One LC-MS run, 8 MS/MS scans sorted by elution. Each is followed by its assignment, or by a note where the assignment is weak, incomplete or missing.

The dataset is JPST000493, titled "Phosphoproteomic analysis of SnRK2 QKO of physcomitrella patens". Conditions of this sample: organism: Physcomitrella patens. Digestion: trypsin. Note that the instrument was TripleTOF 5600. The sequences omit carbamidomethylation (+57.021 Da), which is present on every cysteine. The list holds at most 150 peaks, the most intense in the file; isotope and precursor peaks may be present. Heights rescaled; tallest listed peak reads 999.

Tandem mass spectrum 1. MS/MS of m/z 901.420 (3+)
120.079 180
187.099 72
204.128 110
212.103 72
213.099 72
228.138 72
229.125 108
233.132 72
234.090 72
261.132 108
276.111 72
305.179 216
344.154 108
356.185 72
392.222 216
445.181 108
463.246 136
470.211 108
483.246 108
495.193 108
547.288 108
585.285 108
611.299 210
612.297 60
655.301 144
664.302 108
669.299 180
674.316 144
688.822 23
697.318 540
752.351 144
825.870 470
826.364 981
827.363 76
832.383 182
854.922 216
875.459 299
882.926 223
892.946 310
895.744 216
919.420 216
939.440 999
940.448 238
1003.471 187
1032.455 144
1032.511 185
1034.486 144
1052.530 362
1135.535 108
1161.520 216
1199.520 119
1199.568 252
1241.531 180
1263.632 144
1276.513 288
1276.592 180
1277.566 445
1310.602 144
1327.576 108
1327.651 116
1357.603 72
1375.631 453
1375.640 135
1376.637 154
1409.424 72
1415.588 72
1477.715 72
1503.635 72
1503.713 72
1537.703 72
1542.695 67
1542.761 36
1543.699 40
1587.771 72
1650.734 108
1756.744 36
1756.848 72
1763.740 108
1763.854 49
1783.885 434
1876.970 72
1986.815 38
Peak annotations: 305.179 is y3 +TGK, 392.222 is y4 +S, 463.246 is y5 +A, 697.318 is y7 +SM(ox), 826.364 is y8 +E, 939.440 is y9 +I, 1052.530 is y10 +I, 1199.568 is y11 +M(ox), 1327.651 is y12 +Q, 664.302 is y12^2+, 669.299 is b6, 832.383 is b7 +Y, 919.420 is b8 +S, 1032.511 is b9 +I, 1161.520 is b10 +E, 1375.631 is b12 +DV, 1503.713 is b13 +Q, 752.351 is b13^2+, 1650.734 is b14 +M(ox), 825.870 is b14^2+, 1003.471 is b17^2+ +IIE, 1199.520 is b21^2+, 1263.632 is y12-64, 1310.602 is y12-17, 655.301 is y12-18^2+, 1477.715 is y14-64, 1357.603 is b12-18, 1241.531 is b22-17^2+, 895.744 is precursor-17^3+, 120.079 is F immonium, 827.363 is y8 M+1, 940.448 is y9 M+1, 1376.637 is b12 M+1
Top candidate: HQQAFGYSIEDVQM(ox)IIESM(ox)ASTGK 99%

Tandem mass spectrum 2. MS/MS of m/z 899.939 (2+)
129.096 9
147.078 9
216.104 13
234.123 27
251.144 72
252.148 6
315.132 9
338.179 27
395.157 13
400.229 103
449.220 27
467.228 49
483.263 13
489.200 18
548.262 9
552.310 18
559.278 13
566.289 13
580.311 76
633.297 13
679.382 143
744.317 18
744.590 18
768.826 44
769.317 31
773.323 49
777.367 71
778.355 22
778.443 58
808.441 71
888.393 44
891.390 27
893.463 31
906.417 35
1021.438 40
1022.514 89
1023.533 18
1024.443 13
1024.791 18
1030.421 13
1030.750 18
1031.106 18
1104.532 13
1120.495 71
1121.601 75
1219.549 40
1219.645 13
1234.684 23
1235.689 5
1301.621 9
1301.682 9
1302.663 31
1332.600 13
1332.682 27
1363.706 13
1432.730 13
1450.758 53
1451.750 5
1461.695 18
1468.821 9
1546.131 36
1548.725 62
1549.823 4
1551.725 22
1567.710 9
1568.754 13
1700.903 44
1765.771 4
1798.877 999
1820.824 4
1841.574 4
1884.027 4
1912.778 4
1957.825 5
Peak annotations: 400.229 is y4, 777.367 is y7 +PVT(ph), 906.417 is y8 +E, 1021.438 is y9 +D, 1120.495 is y10 +V, 1219.549 is y11 +V, 1332.682 is y12 +I, 1461.695 is y13 +E, 1548.725 is y14 +S, 338.179 is b3 +IHS, 467.228 is b4 +E, 580.311 is b5 +I, 679.382 is b6 +V, 778.443 is b7 +V, 893.463 is b8 +D, 1022.514 is b9 +E, 1567.710 is b14, 483.263 is y5-98, 808.441 is y8-98, 888.393 is y8-18, 1121.601 is y11-98, 1234.684 is y12-98, 1363.706 is y13-98, 1450.758 is y14-98, 449.220 is b4-18, 1301.682 is b12-98, 552.310 is a5, 1798.877 is precursor, 1235.689 is y12-98 M+1, 1451.750 is y14-98 M+1
Top candidate: IHSEIVVDEPVT(ph)PAGR 99%

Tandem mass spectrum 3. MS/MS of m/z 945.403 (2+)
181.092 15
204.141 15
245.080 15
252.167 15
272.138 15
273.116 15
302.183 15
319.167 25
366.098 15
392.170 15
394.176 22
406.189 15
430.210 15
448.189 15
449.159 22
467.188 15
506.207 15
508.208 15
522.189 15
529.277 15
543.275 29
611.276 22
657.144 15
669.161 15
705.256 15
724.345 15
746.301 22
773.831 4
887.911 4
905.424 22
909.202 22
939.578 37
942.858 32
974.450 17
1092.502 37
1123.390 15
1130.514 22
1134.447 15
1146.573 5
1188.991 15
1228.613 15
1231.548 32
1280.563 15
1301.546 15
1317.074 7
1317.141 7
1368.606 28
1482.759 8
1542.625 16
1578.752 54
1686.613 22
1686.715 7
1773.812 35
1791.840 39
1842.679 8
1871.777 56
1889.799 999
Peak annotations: 319.167 is y3 +DGK, 611.276 is y5 +YE, 724.345 is y6 +L, 1130.514 is y9 +ENY, 1231.548 is y10 +T, 1368.606 is y11 +H, 1578.752 is y13 +PI, 522.189 is b5, 905.424 is b9-98, 1889.799 is precursor
Top candidate: GSS(ph)PIHTENYLYEDGK 75% / GS(ph)SPIHTENYLYEDGK 10%
These differ only in where the modification sits.

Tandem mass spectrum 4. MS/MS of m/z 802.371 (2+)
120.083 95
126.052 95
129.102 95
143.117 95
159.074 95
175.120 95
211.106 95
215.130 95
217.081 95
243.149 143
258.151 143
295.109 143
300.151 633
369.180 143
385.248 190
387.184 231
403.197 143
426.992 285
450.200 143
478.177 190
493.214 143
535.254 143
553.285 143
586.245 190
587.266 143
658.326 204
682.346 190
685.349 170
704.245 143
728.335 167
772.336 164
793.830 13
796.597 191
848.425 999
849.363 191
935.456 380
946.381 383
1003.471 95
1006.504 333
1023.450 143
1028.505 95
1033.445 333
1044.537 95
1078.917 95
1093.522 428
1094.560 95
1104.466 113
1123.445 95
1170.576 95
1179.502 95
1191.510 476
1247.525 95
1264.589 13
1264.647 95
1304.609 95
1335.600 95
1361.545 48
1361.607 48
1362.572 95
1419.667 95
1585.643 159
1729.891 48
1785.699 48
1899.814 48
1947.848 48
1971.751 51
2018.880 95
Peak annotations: 175.120 is y1 +R, 682.346 is y6, 849.363 is y7 +S(ph), 1033.445 is y9 +SP, 1104.466 is y10 +A, 1191.510 is y11 +S, 1304.609 is y12 +I, 1361.607 is y13 +G, 300.151 is b3 +LEG, 848.425 is y8-98, 935.456 is y9-98, 1006.504 is y10-98, 1093.522 is y11-98
Top candidate: LEGISASPS(ph)SGYLSR 80% / LEGISASPSSGYLS(ph)R 10%
These differ only in where the modification sits.

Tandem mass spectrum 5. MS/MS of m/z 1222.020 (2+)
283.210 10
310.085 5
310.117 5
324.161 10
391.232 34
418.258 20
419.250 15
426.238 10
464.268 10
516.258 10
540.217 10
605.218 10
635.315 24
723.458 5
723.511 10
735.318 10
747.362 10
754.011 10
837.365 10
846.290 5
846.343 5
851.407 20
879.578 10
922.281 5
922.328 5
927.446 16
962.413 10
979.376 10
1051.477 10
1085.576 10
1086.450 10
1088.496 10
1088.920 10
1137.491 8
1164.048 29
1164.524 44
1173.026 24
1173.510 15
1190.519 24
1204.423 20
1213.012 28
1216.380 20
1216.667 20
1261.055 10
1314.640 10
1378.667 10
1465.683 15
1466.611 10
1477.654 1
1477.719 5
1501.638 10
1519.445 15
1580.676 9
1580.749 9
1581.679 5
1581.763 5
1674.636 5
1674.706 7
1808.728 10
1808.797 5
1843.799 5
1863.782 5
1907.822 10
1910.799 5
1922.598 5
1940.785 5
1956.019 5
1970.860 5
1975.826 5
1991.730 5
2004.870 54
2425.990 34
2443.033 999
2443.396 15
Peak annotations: 391.232 is y3 +PFK, 635.315 is y5 +PM(ox), 851.407 is y7 +SE, 1465.683 is y15, 1580.676 is y16 +D, 1907.822 is y19 +PTE, 2004.870 is y20 +P, 1086.450 is y21^2+ +S(ph), 1808.728 is b19, 1190.519 is y11-17, 1173.026 is precursor-98^2+, 1213.012 is precursor-18^2+, 2443.033 is precursor, 1581.679 is y16 M+1
Top candidate: GITS(ph)PPTEDSGGGGGELSEPM(ox)PFK 75% / GIT(ph)SPPTEDSGGGGGELSEPM(ox)PFK 15%
These differ only in where the modification sits.

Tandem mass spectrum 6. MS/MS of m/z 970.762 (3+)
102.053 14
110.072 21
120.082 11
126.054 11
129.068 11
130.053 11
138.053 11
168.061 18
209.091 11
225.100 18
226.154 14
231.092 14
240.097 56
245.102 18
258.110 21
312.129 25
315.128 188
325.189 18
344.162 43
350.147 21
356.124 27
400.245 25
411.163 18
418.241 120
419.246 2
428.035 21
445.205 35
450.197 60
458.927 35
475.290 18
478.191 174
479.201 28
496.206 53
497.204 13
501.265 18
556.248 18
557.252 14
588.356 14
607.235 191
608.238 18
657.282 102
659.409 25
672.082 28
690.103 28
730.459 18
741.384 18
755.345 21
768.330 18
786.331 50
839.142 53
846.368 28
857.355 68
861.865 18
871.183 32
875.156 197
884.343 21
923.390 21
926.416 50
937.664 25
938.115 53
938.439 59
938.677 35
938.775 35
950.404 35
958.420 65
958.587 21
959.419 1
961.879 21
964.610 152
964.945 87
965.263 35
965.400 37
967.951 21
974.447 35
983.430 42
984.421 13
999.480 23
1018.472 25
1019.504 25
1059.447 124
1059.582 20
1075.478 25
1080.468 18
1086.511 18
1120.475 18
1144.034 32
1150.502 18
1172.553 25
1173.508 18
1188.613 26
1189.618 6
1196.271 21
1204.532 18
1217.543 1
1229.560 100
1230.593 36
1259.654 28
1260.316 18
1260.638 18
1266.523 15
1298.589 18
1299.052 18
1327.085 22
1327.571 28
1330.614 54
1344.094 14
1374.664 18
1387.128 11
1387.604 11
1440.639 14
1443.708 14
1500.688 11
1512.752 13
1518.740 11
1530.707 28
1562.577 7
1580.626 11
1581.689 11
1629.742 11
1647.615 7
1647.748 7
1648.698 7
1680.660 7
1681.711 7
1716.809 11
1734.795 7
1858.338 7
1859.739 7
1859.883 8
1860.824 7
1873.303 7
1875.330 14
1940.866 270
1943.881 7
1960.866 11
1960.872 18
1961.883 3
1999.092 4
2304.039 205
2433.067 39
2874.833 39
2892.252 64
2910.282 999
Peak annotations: 475.290 is y5, 659.409 is y7 +AI, 730.459 is y8 +A, 1059.582 is y11 +EEA, 1188.613 is y12 +E, 1259.654 is y13 +A, 1374.664 is y14 +D, 1387.128 is y28^2+, 225.100 is b2 +HS, 312.129 is b3 +S, 884.343 is b9, 983.430 is b10 +V, 1443.708 is y15-98, 1530.707 is y16-98, 479.201 is b5-18, 965.400 is b10-18, 938.115 is precursor-98^3+, 2910.282 is precursor, 110.072 is H immonium, 1189.618 is y12 M+1
Top candidate: HSSANGNSEVNGKSS(ph)DAEEEAAAIASAVK 65% / HSSANGNSEVNGKS(ph)SDAEEEAAAIASAVK 25%
These differ only in where the modification sits.

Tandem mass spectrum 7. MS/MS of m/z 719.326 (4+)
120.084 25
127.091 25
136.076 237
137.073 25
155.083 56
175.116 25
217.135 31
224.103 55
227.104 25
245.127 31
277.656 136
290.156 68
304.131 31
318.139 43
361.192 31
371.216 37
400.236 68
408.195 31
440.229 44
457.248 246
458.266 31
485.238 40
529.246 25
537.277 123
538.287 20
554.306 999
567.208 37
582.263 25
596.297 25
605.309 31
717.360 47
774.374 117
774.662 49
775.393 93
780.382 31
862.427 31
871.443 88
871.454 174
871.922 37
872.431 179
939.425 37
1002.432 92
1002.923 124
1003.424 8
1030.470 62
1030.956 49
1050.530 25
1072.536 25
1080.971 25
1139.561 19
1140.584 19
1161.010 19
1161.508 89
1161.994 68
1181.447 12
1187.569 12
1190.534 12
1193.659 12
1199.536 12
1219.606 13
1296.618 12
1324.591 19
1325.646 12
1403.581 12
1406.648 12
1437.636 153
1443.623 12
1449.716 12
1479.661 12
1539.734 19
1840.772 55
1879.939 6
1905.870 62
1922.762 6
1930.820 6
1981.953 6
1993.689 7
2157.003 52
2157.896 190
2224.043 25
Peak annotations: 175.116 is y1 +R, 400.236 is y3 +PQ, 457.248 is y4 +G, 554.306 is y5 +P, 277.656 is y5^2+, 717.360 is y6 +Y, 774.374 is y7 +G, 871.443 is y8 +P, 1219.606 is y11 +GQY, 1840.772 is b17, 1002.432 is b18^2+ +Y, 2157.896 is b20 +PG, 1161.010 is b21^2+ +Y, 440.229 is y4-17, 537.277 is y5-17, 582.263 is b7-98, 1403.581 is b13-18, 871.922 is b17-98^2+, 1905.870 is b18-98, 1030.470 is b20-98^2+, 1437.636 is precursor^2+, 155.083 is int. PG, 217.135 is int. PF-28, 227.104 is int. PE, 245.127 is int. PF, 605.309 is int. PEHLQ, 120.084 is F immonium, 136.076 is Y immonium
Top candidate: GGS(ph)PGPFPEHLQHFSGQYPGYPGPQR 55% / GGSPGPFPEHLQHFS(ph)GQYPGYPGPQR 35%
These differ only in where the modification sits.

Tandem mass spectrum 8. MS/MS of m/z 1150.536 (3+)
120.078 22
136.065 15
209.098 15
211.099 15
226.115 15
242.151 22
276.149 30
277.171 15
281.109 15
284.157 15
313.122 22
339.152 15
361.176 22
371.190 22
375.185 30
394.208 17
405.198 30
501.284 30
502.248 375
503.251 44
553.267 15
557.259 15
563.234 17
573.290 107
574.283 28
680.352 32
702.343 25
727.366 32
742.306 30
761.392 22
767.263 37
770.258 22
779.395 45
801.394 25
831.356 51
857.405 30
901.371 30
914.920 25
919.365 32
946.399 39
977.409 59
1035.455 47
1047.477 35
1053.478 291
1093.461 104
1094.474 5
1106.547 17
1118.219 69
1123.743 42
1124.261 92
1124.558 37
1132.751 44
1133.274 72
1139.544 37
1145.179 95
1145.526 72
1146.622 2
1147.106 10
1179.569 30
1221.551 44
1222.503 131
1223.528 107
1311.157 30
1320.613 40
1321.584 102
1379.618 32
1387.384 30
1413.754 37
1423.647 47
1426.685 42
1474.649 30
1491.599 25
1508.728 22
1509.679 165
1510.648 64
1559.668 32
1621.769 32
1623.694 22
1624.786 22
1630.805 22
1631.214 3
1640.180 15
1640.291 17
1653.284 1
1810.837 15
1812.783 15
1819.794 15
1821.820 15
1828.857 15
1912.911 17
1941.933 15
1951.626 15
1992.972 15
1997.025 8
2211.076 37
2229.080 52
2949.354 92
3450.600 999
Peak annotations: 405.198 is y3 +EEK, 502.248 is y4 +P, 573.290 is y5 +A, 1221.551 is y10, 1320.613 is y11 +V, 1621.769 is y14 +LST, 371.190 is b4, 779.395 is b8, 1828.857 is b17, 914.920 is b17^2+, 1941.933 is b18 +L, 2229.080 is b21 +STV, 1179.569 is b22^2+ +E, 1222.503 is y21-17^2+, 761.392 is b8-18, 1413.754 is b14-98, 1810.837 is b17-18, 2211.076 is b21-18, 1106.547 is b21-17^2+, 242.151 is int. GLA, 120.078 is F immonium, 503.251 is y4 M+1
Top candidate: EGLASIHAPINS(ph)QLSTELSTVEFDEQAPEEK 45% / EGLASIHAPINSQLS(ph)TELSTVEFDEQAPEEK 30% / EGLASIHAPINSQLST(ph)ELSTVEFDEQAPEEK 5% / EGLAS(ph)IHAPINSQLSTELSTVEFDEQAPEEK 5%
These differ only in where the modification sits.